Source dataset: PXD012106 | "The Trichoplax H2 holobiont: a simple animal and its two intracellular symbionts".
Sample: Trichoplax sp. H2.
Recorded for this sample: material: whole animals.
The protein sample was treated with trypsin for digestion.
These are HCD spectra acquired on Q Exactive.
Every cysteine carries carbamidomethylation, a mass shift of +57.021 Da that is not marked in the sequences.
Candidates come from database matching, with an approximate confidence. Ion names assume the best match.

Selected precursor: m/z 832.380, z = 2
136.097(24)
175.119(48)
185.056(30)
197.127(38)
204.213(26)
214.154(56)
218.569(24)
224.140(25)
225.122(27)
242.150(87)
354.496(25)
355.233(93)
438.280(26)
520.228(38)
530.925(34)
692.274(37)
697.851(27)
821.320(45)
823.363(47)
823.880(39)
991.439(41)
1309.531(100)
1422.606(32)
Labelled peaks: y1 175.119; y4 520.228; y6 692.274; y7 821.320; y12 1309.531; y13 1422.606; b2 242.150; b3 355.233; b2-H2O 224.140; b2-NH3 225.122; a2 214.154
Sequence: QLLTGCGIEGDACNR
Confidence in the match: 0.99
Lower-ranked matches: none
Elemental formula: C65H110N22O25S2 | Share of listed intensity explained: 61% | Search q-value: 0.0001 | Precursor neutral mass: 1662.745 Da